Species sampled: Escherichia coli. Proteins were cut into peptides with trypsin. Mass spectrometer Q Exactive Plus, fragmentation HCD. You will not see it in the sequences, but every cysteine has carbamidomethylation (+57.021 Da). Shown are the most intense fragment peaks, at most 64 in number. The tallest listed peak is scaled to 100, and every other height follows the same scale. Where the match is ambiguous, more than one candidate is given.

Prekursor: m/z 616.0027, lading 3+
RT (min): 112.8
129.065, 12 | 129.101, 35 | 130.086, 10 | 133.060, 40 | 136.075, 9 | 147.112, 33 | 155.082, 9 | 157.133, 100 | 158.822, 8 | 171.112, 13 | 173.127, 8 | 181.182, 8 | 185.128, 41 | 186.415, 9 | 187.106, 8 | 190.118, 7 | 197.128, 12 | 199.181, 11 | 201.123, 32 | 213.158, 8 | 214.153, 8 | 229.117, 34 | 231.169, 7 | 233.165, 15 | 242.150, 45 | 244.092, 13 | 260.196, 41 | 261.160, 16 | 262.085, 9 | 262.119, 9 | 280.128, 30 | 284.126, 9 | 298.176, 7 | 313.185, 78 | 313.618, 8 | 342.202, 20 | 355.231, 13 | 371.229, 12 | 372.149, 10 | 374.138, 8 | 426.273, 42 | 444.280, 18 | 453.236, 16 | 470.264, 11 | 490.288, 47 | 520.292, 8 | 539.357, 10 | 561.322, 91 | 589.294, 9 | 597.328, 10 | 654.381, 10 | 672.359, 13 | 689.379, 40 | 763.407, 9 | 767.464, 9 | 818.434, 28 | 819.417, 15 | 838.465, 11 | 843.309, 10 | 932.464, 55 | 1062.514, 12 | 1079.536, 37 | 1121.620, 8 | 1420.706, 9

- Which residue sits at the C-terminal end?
  Lysine (K)

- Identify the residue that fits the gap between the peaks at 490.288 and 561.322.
  The residue matching the gap of 71.034 is alanine (A), residue mass 71.037.

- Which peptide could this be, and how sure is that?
  ALQILDLFNEQATELK (confidence 99%)

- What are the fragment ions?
  y_1-H2O 129.101 | y_1-NH3 130.086 | y_1 147.112 | a_2 157.133 | b_2 185.128 | int. LD-CO 201.123 | int. LQ-CO 214.153 | int. LD 229.117 | int. LF-CO 233.165 | int. LQ 242.150 | int. NE 244.092 | y_2 260.196 | int. LF 261.160 | int. FN 262.119 | b_3 313.185 | int. ILD 342.202 | int. LQI 355.231 | y_3-H2O 371.229 | int. NEQ 372.149 | b_4 426.273 | y_4 490.288 | b_5 539.357 | y_5 561.322 | b_6 654.381 | y_6-NH3 672.359 | y_6 689.379 | b_7 767.464 | y_8 932.464 | y_9-NH3 1062.514 | y_9 1079.536